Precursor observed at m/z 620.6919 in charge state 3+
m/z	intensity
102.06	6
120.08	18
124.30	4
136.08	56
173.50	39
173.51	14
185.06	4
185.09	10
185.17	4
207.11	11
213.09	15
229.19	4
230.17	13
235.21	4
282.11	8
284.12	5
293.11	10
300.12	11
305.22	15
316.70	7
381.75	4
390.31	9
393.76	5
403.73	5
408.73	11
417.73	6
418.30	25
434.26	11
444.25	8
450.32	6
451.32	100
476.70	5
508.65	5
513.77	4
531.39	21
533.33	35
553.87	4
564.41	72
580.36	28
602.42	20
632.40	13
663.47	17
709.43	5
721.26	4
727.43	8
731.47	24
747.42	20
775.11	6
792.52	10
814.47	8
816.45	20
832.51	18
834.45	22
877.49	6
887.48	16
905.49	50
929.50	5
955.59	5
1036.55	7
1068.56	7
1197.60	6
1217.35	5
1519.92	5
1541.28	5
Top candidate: (tmtpro)-Q(deam)VVDSAYEVIK(tmtpro), almost certain
Elemental formula: C72[13C]14H140N14[15N]4O26 | Theoretical neutral mass: 1859.0537 Da | Precursor error: +0.1 ppm | Matched intensity: 53% | Bonds covered: 10 of 10 | Source protein: L-lactate dehydrogenase A chain (Ldha, P06151) | Organism: Mus musculus | Neutral mass: 1859.054 Da
Matched peaks:
- 102.06: E immonium
- 136.08: Y immonium
- 293.11: int. YE
- 305.22: tag ion
- 434.26: b1+
- 451.32: y1+
- 533.33: b2+
- 564.41: y2+
- 632.40: b3+
- 663.47: y3+
- 747.42: b4+
- 792.52: y4+
- 816.45: b5-H2O+
- 834.45: b5+
- 877.49: a6+
- 887.48: b6-H2O+
- 905.49: b6+
- 955.59: y5+
- 1068.56: b7+
- 1197.60: b8+

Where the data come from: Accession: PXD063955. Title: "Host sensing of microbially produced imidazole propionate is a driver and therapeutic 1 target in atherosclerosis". The specimen is from Mus musculus. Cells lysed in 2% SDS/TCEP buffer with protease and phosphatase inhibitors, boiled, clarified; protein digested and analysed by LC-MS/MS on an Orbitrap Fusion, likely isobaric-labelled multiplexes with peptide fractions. The enzyme used for digestion was trypsin. Spectra were acquired by HCD fragmentation; the instrument was Orbitrap Fusion.